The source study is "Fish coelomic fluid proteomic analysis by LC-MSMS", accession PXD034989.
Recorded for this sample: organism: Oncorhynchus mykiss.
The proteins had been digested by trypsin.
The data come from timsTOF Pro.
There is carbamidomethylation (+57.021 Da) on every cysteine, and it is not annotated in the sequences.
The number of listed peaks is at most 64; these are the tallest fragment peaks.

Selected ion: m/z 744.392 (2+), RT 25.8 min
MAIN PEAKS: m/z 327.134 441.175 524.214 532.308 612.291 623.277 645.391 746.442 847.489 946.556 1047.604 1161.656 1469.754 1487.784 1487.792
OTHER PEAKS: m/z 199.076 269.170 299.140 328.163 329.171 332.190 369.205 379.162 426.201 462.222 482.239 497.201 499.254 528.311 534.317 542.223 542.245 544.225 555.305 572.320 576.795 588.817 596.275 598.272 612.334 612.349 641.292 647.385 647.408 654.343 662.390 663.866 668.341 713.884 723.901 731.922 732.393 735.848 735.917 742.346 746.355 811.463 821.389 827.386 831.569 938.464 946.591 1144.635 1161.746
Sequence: YYNTVTTITVNAK (very strong)
Modifications: none; Elemental formula: C67H106N16O22; Calculated mass: 1486.7668 Da; Cleavages seen: 8 of 12; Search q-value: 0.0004; Precursor neutral mass: 1486.769 Da; Residues whose order the peaks leave open: T9-V10, N11-K13
Fragment ions:
a2: 299.140
b2: 327.134
y3: 332.190
internal YNT: 379.162
b3: 441.175
b4-H2O: 524.214
y5: 532.308
b4: 542.223
y11-H2O++: 572.320
b5-H2O: 623.277
b5: 641.292
y6: 645.391
y12-NH3++: 654.343
b6: 742.346
y7: 746.442
y8: 847.489
b8-H2O: 938.464
y9: 946.556
y10: 1047.604
y11: 1161.656